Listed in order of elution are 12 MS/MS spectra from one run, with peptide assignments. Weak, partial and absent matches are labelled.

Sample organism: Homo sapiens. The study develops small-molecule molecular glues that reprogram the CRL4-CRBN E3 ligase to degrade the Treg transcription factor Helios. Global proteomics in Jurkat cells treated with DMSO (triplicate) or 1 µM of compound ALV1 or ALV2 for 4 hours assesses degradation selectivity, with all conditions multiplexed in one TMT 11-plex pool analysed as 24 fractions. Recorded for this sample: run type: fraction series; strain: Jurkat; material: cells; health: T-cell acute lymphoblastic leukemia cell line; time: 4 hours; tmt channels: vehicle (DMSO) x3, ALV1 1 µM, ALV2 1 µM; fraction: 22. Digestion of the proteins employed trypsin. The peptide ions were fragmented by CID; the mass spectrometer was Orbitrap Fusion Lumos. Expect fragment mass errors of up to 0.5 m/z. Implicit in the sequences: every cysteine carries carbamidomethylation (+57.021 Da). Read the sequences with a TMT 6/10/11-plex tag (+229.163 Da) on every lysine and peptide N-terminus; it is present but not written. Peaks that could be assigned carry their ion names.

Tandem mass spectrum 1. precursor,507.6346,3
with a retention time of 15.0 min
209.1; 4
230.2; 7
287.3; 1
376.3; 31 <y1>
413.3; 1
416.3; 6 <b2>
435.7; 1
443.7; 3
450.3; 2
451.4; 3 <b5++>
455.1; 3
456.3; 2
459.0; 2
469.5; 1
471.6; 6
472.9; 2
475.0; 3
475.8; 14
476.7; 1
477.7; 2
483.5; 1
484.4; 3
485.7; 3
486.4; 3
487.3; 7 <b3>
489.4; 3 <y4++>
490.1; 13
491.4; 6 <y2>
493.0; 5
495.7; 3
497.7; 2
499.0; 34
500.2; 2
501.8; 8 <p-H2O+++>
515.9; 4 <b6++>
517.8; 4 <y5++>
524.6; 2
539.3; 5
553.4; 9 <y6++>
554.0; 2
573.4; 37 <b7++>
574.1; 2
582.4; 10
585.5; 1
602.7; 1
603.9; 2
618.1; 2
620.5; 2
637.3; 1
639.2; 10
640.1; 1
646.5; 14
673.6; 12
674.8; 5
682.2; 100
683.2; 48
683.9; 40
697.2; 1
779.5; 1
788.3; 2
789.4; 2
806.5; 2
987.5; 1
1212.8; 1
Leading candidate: GEAGKEDK (near certain)
PTMs: only the fixed ones
Monoisotopic mass: 1519.8815 Da
Protein's organism: Homo sapiens

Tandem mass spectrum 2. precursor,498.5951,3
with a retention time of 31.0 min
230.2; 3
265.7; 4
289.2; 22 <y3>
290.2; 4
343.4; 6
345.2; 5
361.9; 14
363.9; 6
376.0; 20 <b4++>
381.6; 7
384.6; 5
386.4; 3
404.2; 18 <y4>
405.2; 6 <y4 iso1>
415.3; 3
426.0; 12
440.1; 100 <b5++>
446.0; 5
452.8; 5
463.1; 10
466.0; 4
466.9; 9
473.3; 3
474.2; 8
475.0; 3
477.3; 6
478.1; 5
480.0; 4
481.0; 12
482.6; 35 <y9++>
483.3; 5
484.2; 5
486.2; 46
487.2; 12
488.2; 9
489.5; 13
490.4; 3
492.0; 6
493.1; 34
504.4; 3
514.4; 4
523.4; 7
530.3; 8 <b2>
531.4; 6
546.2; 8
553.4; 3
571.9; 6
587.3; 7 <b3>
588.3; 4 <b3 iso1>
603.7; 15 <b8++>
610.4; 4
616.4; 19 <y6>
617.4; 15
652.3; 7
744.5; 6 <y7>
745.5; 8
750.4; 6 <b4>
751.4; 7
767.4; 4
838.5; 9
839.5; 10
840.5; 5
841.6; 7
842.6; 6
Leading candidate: YHGYQLVDGGR (near certain)
PTMs: only the fixed ones
Monoisotopic mass: 1492.7626 Da
Protein's organism: Homo sapiens

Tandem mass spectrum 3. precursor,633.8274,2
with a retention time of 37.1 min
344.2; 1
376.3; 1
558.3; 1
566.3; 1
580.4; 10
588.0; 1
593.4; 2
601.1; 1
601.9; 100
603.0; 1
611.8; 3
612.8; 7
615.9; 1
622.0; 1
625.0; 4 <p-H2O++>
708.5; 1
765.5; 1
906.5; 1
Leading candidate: NLTSNM(ox)WR (very likely)
PTMs: oxidation on M6
Monoisotopic mass: 1265.6389 Da
Protein's organism: Homo sapiens

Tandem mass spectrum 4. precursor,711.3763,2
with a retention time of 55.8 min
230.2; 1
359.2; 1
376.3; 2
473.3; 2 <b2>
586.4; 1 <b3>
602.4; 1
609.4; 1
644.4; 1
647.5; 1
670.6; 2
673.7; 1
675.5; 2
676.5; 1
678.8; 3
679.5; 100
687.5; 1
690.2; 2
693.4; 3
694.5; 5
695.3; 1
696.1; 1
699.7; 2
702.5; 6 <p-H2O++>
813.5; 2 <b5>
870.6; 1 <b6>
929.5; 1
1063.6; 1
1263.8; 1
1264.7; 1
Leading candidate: ENIQVGMM(ox)VR (toss-up); or ENIQVGM(ox)MVR (toss-up)
Localization is not certain.
Protein's organism: Homo sapiens

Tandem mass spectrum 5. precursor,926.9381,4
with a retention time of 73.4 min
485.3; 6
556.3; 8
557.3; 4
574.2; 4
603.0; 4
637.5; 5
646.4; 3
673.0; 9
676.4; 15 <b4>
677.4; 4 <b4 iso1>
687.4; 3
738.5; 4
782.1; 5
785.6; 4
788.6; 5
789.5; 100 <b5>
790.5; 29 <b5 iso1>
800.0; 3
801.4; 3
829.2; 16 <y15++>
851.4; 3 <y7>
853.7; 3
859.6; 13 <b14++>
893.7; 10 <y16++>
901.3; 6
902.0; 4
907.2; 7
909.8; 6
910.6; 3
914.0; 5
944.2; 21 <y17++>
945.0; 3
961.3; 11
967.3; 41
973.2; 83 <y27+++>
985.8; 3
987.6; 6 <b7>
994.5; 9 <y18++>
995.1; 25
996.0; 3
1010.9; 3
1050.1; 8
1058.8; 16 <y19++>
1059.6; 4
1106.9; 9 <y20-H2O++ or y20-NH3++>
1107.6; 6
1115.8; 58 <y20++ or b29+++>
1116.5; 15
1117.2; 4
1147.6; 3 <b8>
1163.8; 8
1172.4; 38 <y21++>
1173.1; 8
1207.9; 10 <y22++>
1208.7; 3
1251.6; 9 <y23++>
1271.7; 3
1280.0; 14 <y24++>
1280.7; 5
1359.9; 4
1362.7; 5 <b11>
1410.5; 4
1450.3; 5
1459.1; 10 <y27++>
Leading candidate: SETEIPTCGSALNQTTESSQSFVAVHHSEEGR (near certain)
PTMs: only the fixed ones
Monoisotopic mass: 3703.7223 Da
Protein's organism: Homo sapiens

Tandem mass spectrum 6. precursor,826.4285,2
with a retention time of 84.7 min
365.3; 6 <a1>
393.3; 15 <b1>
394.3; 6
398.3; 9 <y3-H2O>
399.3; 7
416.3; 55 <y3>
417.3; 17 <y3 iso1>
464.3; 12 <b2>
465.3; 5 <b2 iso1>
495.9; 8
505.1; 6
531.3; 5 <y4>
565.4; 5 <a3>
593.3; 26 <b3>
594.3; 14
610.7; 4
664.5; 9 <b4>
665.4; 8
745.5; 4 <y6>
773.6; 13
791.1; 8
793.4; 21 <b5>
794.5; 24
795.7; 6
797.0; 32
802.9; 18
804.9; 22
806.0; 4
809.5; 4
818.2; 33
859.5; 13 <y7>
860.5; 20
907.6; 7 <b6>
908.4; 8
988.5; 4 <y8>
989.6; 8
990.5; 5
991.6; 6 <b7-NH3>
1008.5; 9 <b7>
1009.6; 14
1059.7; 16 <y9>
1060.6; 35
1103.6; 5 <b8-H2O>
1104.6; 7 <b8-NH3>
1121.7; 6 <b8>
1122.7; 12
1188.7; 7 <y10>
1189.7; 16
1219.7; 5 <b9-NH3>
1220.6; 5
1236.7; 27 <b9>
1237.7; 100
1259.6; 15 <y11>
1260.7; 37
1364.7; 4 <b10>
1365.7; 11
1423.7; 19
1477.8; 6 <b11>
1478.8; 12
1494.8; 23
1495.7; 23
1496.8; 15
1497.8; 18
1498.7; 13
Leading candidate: YAEAENTIDQLR (near certain)
PTMs: only the fixed ones
Monoisotopic mass: 1650.8416 Da
Protein's organism: Homo sapiens

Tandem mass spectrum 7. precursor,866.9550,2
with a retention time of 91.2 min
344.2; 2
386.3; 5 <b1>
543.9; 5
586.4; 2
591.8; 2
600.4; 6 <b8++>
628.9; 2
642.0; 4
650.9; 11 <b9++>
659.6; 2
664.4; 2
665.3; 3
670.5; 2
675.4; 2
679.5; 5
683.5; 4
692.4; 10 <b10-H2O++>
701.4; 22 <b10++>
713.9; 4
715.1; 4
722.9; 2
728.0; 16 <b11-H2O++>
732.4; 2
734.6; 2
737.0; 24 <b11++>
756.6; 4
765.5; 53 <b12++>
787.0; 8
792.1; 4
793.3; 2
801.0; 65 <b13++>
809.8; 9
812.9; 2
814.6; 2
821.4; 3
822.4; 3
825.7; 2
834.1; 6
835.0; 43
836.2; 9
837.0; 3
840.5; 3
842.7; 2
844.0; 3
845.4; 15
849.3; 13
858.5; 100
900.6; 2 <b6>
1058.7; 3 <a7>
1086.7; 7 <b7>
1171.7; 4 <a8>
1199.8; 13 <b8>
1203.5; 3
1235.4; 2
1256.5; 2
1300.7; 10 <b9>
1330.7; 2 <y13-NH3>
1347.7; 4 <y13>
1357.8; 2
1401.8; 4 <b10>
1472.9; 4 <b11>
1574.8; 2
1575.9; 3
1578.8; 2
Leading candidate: RPICSGWLTTAGAN (near certain)
PTMs: only the fixed ones
Monoisotopic mass: 1731.8929 Da
Protein's organism: Homo sapiens

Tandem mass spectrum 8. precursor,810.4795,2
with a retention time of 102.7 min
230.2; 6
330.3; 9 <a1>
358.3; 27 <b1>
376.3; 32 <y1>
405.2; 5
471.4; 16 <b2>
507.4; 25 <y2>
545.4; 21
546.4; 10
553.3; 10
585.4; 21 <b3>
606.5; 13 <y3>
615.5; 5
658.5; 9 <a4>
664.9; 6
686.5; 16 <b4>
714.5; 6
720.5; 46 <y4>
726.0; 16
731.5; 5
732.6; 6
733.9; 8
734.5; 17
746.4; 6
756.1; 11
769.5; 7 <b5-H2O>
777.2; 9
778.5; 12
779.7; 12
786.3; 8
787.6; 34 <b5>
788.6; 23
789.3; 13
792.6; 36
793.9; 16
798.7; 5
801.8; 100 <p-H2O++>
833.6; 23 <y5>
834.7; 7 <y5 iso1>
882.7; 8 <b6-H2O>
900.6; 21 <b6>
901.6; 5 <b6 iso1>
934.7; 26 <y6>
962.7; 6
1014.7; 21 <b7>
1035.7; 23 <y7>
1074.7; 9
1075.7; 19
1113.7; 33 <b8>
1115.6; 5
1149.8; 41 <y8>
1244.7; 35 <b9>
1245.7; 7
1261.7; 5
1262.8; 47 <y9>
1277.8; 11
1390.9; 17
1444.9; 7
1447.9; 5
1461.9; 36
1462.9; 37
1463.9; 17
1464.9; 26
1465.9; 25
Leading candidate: QLNTTINVMK (near certain)
PTMs: only the fixed ones
Monoisotopic mass: 1618.9482 Da
Protein's organism: Homo sapiens

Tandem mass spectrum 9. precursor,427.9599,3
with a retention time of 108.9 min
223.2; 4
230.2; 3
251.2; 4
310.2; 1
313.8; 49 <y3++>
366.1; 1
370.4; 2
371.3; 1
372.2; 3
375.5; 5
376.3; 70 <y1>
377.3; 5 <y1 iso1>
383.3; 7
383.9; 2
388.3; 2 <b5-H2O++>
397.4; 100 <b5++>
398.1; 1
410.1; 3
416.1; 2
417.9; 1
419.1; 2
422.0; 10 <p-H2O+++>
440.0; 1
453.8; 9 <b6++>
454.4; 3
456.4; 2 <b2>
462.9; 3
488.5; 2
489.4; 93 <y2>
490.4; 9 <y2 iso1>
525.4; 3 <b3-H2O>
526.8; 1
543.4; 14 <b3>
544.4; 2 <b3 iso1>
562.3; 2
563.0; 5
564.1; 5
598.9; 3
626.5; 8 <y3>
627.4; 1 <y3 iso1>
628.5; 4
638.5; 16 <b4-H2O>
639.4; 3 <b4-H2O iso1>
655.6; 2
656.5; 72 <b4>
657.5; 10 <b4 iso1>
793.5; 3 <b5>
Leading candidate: LISIHIK (very likely)
PTMs: only the fixed ones
Monoisotopic mass: 1280.8586 Da

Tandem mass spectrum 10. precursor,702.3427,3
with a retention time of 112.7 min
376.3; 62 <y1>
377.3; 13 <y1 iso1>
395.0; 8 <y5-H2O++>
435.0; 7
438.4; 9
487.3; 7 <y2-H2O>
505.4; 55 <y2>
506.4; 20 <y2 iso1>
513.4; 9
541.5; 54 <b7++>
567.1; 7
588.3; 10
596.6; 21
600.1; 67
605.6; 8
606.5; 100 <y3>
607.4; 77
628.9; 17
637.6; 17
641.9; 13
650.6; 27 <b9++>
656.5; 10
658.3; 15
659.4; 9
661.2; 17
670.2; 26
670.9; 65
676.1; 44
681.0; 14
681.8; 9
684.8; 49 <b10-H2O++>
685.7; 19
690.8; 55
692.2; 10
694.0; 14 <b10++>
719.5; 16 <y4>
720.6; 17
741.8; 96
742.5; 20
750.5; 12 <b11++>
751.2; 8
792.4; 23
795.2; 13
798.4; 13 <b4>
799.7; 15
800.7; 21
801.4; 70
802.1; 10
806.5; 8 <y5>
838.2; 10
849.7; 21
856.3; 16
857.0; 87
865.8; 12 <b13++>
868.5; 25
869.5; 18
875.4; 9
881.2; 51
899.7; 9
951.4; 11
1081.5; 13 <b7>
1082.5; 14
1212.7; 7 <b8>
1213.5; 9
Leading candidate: MYCNPDAMSSLTEK (near certain)
PTMs: only the fixed ones
Monoisotopic mass: 2104.0045 Da
Protein's organism: Homo sapiens

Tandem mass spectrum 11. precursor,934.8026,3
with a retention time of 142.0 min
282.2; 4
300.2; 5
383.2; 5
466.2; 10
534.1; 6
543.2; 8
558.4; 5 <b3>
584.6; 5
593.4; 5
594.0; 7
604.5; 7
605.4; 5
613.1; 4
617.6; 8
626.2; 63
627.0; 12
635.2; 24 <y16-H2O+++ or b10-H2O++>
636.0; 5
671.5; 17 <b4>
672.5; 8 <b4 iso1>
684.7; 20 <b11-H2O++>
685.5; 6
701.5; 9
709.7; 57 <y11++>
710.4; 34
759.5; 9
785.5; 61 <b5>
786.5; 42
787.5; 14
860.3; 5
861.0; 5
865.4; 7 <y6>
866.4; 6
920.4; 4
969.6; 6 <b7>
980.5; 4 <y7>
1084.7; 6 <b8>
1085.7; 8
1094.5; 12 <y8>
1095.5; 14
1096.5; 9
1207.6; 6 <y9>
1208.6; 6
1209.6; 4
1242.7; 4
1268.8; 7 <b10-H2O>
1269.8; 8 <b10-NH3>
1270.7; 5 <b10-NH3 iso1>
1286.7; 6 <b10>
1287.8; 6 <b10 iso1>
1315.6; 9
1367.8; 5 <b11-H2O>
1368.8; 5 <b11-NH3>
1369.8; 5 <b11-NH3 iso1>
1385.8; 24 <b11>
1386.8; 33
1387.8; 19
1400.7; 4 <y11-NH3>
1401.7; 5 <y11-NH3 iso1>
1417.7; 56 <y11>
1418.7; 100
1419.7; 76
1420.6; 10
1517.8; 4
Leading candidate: TININPSDTTVPLLNDCTEYHR (near certain)
PTMs: only the fixed ones
Monoisotopic mass: 2801.3857 Da
Protein's organism: Homo sapiens

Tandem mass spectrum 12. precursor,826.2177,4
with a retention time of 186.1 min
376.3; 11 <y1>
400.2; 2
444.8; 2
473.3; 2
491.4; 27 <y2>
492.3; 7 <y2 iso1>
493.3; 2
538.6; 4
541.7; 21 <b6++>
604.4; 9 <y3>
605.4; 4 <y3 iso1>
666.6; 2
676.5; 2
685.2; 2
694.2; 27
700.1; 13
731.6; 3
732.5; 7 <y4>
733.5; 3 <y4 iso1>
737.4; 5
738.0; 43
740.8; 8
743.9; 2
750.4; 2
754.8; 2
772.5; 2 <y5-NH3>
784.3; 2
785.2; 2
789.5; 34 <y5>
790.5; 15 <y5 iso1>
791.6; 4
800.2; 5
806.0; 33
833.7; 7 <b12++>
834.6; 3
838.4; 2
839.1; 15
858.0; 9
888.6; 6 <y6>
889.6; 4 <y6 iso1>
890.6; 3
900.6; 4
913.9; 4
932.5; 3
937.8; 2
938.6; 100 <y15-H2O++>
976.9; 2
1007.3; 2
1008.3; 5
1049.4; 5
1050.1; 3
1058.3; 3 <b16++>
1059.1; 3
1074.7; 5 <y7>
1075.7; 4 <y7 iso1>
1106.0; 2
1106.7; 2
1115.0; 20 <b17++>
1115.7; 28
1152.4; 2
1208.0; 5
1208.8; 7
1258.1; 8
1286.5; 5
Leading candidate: GLPQVKPETASVCSTTLWVGQLDK (near certain)
PTMs: only the fixed ones
Monoisotopic mass: 3300.8360 Da
Protein's organism: Homo sapiens